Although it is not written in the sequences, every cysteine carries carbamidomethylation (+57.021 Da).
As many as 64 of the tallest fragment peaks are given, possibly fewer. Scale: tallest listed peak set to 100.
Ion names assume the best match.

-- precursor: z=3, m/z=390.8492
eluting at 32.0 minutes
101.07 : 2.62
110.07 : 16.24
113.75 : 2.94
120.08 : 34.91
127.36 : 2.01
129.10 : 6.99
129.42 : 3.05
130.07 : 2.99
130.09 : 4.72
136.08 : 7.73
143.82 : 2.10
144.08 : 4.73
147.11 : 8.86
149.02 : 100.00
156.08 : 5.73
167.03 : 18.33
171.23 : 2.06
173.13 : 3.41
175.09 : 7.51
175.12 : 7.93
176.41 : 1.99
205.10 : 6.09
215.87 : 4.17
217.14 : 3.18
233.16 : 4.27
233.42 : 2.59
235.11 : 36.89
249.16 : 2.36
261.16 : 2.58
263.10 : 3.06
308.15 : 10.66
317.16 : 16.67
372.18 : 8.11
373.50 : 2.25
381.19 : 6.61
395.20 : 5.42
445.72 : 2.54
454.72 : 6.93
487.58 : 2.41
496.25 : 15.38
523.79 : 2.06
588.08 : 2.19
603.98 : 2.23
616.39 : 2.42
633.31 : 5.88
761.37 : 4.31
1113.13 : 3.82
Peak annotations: 147.11 (y1) | 496.25 (y4) | 633.31 (y5) | 317.16 (y5^2) | 761.37 (y6) | 381.19 (y6^2) | 454.72 (y7^2) | 263.10 (b2) | 129.10 (y1-H2O) | 130.09 (y1-NH3) | 308.15 (y5-H2O^2) | 372.18 (y6-H2O^2) | 445.72 (y7-H2O^2) | 235.11 (a2) | 101.07 (imm(Q)) | 110.07 (imm(H)) | 120.08 (imm(F))
ID: DFFQHHPDK - more likely than not; or DFFGAHTYGR - less likely

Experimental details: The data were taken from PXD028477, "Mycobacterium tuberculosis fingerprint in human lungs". Organisms in this study: Homo sapiens and Mycobacterium tuberculosis H37Rv. Conditions of this sample: material: exhaled breath condensate; extract: total protein, trypsin digest. Proteins were proteolysed with trypsin. Instrument of acquisition: Q Exactive HF-X.